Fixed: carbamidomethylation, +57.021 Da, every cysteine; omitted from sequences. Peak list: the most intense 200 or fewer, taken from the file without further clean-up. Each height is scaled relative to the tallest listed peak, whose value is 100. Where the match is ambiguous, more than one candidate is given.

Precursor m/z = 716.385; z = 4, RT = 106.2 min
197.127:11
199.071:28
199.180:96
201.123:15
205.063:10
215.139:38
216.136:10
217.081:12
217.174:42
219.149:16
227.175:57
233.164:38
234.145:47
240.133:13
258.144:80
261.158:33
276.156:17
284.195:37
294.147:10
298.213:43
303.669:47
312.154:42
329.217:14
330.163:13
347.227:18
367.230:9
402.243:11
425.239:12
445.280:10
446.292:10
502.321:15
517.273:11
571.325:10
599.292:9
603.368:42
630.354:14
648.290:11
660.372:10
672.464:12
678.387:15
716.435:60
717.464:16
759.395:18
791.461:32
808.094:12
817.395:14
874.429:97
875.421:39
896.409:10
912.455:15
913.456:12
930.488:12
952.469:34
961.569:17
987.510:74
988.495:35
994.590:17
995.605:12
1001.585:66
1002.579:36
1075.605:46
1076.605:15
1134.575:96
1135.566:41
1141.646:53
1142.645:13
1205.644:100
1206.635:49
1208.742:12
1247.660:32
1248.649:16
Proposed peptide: ESIIFASHDHEFIQTLANHILVISK
Reliability: 0.90
Other contenders: -
Modified residues: none | Calculated monoisotopic mass: 2861.5076 Da | Explained intensity: 14% | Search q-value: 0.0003 | Taxon: Streptococcus mutans | Measured neutral mass: 2861.511 Da | Residues whose order the peaks leave open: E1-S2, I4-Q14, T15-L16, A17-H19, S24-K25
Assignments:
  234.145 y2
  312.154 b3-H2O
  215.139 y4-NH3(2+)
  199.071 b2-H2O
  347.227 y3
  994.590 y9
  329.217 y3-H2O
  330.163 b3
  217.081 b2
  672.464 y6
  425.239 b4-H2O
  1208.742 y11
  446.292 y4
  216.136 y2-H2O
  660.372 y12-NH3(2+)
Probable co-eluting peptide: ILGM(+15.99)GDLLTLIEK, 2+, precursor 716.41. Ions: b2 227.175, y2 276.156, b3 284.195, y4 502.321, y5 603.368, b9 930.488, y9 1001.585, y11 1205.644

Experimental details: The origin of the sample is Streptococcus mutans serotype C. Recorded for this sample: material: cytoplasmic membrane; medium: Terleckyj defined medium; genotype: wild type. Digestion was done with trypsin. Run on Q Exactive HF.